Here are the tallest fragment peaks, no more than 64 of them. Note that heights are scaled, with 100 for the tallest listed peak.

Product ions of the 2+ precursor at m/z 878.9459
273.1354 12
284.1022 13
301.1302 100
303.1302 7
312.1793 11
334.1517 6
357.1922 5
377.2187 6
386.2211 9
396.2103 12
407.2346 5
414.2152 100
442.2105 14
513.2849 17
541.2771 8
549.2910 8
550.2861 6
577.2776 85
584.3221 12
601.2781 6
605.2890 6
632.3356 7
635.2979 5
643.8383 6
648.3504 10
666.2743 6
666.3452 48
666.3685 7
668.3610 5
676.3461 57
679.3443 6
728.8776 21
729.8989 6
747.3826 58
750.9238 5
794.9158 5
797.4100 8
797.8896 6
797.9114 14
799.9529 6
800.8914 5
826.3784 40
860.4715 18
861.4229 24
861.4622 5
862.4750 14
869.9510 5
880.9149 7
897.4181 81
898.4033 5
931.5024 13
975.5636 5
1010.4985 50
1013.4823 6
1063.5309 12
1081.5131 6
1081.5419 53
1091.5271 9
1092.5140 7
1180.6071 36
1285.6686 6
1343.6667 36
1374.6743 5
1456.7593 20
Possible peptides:
1. YHIYVALAC(cam)PWAHR [0.65]
2. YHLYVALAC(cam)PWAHR [0.35]
Leucine and isoleucine cannot be told apart here.
Precursor neutral mass: 1755.877 Da
Ion assignments (best match): a2 at 273.1354; b2 at 301.1302; y2 at 312.1793; a3 at 386.2211; b3-H2O at 396.2103; b3 at 414.2152; internal LAC(cam)P at 442.2105; internal HIYV at 513.2849; y9²⁺ at 541.2771; b4 at 577.2776; a5 at 648.3504; y5 at 666.3452; b5 at 676.3461; y12²⁺ at 728.8776; b6 at 747.3826; y13²⁺ at 797.4100; y13²⁺ isotope at 797.9114; y6 at 826.3784; b7 at 860.4715; p-H2O²⁺ at 869.9510; y7 at 897.4181; b8 at 931.5024; y8 at 1010.4985; y9 at 1081.5419; b9 at 1091.5271; y10 at 1180.6071; y11 at 1343.6667; b11 at 1374.6743; y12 at 1456.7593

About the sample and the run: The sample analysed here came from Adineta vaga. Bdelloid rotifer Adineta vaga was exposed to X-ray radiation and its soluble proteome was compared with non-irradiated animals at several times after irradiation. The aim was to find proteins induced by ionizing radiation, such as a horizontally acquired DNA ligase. The sample: material: whole animal soluble protein extract. Proteolysis: trypsin. The instrument was timsTOF Pro.